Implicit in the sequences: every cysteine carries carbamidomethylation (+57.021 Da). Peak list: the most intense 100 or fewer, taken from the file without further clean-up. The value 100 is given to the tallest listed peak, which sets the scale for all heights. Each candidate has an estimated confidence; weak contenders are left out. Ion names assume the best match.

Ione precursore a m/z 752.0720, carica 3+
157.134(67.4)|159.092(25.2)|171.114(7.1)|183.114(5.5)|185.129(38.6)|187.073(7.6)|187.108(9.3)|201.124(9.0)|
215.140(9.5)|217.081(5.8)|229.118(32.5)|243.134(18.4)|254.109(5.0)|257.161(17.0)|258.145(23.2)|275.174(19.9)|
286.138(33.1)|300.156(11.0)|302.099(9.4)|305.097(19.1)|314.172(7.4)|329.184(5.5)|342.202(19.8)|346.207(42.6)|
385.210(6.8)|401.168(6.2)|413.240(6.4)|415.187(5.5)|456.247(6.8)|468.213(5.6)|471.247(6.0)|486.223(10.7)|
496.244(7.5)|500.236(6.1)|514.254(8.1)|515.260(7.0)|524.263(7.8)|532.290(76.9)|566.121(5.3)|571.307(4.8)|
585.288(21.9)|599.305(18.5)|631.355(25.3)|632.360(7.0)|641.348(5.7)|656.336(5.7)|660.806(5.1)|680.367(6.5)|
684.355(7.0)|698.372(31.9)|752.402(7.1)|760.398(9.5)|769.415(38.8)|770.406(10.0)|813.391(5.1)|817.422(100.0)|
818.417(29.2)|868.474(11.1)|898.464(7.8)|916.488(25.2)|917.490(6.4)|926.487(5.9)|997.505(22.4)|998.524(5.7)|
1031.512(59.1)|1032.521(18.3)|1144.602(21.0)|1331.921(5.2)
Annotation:
a2: 157.134
imm W: 159.092
int. VA: 171.114
b2: 185.129
int. EG: 187.073
int. DL-CO: 201.124
int. LE-CO: 215.140
int. DL: 229.118
int. LE: 243.134
y2-H2O: 257.161
y2-NH3: 258.145
y2: 275.174
int. GDL: 286.138
int. LEG: 300.156
int. EGD: 302.099
b3: 314.172
y3-NH3: 329.184
int. VEL: 342.202
y3: 346.207
int. GDLV: 385.210
int. DVGE: 401.168
int. AVEL: 413.240
b5-H2O: 468.213
int. ELLD: 471.247
b5: 486.223
y4: 532.290
a6: 571.307
b6: 599.305
y5: 631.355
y5 M+1: 632.360
b7-H2O: 680.367
b7: 698.372
y6: 760.398
b8: 769.415
y14-NH3^2: 770.406
y7: 817.422
b9: 868.474
y8-H2O: 898.464
y8: 916.488
y8 M+1: 917.490
b10: 997.505
y9: 1031.512
y9 M+1: 1032.521
y10: 1144.602
Shortlist:
  ALEGDLVAVELLDVGEVWAQK (near certain, 99%)
Modified residues: none
Calculated mass: 2253.1893 Da
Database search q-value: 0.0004

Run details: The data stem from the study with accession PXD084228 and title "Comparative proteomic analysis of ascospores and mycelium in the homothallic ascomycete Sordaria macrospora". Source organism: Sordaria macrospora. Sample conditions: genotype: wild type; medium: SWG medium. Proteins were digested with trypsin. Instrument: Q Exactive HF, HCD.